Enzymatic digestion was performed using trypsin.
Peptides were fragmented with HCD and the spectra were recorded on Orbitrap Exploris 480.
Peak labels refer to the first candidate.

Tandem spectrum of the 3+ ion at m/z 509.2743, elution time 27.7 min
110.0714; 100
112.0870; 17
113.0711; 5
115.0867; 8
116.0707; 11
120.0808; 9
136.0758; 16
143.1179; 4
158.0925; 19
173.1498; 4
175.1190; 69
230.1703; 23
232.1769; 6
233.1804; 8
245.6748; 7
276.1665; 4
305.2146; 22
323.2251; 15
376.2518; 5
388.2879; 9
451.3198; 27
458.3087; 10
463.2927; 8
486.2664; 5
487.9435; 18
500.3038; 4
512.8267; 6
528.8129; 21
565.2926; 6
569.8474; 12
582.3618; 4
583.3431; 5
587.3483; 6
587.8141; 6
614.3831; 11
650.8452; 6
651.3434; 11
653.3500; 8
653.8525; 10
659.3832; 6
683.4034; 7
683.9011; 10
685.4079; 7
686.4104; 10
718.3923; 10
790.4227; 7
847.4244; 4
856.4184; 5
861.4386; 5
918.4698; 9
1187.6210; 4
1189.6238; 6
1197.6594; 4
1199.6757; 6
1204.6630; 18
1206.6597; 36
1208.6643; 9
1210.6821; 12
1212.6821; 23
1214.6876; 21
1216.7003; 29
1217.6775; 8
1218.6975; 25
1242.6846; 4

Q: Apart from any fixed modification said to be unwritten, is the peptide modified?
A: Yes, the peptide has a TMTpro tag on the N-terminus and oxidation on M1.

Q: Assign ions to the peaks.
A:
175.1190: y1
458.3087: y4
587.3483: y5
718.3923: y6
918.4698: y8
158.0925: y1-NH3
790.4227: b4-H2O
487.9435: precursor-CH4SO 3+
112.0870: immonium R-NH3
305.2146: intact tag

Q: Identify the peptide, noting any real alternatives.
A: (tmtpro)-M(ox)RAEMELGLR
Assignment confidence: confident, 99%

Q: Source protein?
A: Hexokinase-1 (HK1, P19367), residues 491 to 500.